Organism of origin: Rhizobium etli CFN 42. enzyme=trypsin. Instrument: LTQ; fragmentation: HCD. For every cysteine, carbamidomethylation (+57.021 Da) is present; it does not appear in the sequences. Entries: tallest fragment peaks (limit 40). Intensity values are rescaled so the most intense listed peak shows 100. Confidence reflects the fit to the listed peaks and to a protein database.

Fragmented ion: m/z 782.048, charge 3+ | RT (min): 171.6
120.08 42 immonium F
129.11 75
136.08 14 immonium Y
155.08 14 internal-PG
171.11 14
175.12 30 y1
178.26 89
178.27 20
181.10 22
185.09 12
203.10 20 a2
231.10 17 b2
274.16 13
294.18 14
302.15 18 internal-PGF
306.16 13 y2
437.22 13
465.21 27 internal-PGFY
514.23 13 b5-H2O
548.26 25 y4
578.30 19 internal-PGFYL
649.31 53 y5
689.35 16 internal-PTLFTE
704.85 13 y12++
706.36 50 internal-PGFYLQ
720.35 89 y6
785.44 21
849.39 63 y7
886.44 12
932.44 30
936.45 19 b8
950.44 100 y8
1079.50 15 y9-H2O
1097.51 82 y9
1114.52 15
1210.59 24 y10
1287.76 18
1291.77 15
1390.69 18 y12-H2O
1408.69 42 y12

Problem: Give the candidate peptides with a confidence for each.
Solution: ETPGFYLQPTLFTEATNQMR (near certain)

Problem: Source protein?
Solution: Probable aldehyde dehydrogenase protein (RHE_CH03161, Q2K5F9), residues 355 to 374.